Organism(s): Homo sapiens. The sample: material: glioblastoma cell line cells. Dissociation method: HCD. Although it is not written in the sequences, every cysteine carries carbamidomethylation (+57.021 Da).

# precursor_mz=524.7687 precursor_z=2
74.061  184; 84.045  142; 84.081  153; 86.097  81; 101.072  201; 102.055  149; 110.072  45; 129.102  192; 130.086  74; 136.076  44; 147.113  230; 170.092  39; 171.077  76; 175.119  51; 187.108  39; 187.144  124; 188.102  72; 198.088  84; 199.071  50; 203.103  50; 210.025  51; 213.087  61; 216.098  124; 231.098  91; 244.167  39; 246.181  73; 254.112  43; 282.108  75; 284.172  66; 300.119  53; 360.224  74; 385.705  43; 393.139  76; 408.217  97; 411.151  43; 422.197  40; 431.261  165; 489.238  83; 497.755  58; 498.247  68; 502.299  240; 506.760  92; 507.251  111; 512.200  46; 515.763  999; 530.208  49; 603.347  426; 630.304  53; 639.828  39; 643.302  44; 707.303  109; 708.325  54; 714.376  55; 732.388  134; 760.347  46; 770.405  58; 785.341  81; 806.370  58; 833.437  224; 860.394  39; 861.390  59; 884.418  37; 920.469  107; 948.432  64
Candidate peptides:
1) QSTETAANVK [0.99]
PTMs: none; Elemental formula: C42H73N13O18; Calculated monoisotopic mass: 1047.5197 Da; Precursor error: +3.0 ppm; Explained intensity: 69%; Backbone bonds with an ion: 9 of 9; Protein's organism: Homo sapiens; Neutral mass: 1047.523 Da
Explained peaks: 74.061 (immonium T), 84.045 (immonium E-H2O), 84.081 (immonium K-NH3), 101.072 (a1+), 102.055 (immonium E), 129.102 (y1-H2O+), 130.086 (y1-NH3+), 147.113 (y1+), 188.102 (a2+), 198.088 (b2-H2O+), 199.071 (b2-NH3+), 203.103 (int. TE-CO), 213.087 (int. TE-H2O), 216.098 (b2+), 231.098 (int. TE), 246.181 (y2+), 300.119 (b3-NH3+), 360.224 (y3+), 408.217 (y8-H2O++), 431.261 (y4+), 502.299 (y5+), 515.763 (precursor-H2O++), 530.208 (b5-NH3+), 603.347 (y6+), 714.376 (y7-H2O+), 732.388 (y7+), 785.341 (b8-H2O+), 833.437 (y8+), 884.418 (b9-H2O+), 920.469 (y9+)